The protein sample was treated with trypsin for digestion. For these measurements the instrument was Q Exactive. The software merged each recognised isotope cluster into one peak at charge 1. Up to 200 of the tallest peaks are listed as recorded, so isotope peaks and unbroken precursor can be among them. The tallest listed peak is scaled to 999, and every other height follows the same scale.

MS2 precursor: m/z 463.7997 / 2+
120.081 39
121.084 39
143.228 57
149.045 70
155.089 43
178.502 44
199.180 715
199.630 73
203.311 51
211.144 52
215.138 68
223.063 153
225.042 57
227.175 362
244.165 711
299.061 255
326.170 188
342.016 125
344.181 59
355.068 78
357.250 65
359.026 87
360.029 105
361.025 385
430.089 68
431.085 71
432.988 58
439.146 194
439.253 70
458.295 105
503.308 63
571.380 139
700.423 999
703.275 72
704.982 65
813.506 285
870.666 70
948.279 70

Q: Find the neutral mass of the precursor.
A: 925.585 Da [(m/z − 1.00728) × 2].

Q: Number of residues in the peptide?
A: The peptide has 8 residues.

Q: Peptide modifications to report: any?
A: The answer is no.

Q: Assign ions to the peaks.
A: 244.165 is y2, 357.250 is y3, 458.295 is y4, 571.380 is y5, 700.423 is y6, 813.506 is y7, 227.175 is b2, 199.180 is a2, 211.144 is LP internal, 215.138 is IT internal, 326.170 is EIT-H2O internal, 344.181 is EIT internal

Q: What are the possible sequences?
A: LLEITLPK (prob. 0.99)